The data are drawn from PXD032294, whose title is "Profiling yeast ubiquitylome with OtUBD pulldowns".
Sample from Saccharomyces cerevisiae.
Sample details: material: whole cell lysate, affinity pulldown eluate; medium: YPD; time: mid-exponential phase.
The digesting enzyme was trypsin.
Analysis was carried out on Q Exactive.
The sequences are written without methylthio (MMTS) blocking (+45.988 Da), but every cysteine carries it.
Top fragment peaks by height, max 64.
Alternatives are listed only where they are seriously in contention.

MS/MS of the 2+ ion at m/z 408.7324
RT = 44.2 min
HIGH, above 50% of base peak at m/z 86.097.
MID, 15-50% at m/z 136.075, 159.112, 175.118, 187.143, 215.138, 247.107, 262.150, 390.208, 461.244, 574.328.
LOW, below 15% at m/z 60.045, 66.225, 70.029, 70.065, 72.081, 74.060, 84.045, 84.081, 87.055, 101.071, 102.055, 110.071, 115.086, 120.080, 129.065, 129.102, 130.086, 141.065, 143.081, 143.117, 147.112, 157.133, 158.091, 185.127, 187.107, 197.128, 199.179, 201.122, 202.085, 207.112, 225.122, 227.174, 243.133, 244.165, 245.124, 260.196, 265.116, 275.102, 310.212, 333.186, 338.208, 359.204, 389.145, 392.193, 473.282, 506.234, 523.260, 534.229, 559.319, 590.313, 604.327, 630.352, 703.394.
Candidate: ELLAGASR [0.99]
Modifications: none
Calculated monoisotopic mass: 815.4501 Da
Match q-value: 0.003
Source protein: Essential nuclear protein 1 (ENP1, P38333)
Neutral mass: 815.450 Da
Identified fragments:
- 60.045: Imm-S
- 84.045: Imm-E-H2O
- 86.097: Imm-L/I
- 101.071: int. AG-CO
- 102.055: a1
- 129.065: int. AG
- 157.133: int. LA-CO
- 158.091: y1-NH3
- 175.118: y1
- 185.127: int. LA
- 199.179: int. LL-CO
- 215.138: a2
- 225.122: b2-H2O
- 227.174: int. LL
- 243.133: b2
- 245.124: y2-NH3
- 262.150: y2
- 333.186: y3
- 338.208: b3-H2O
- 390.208: y4
- 461.244: y5
- 574.328: y6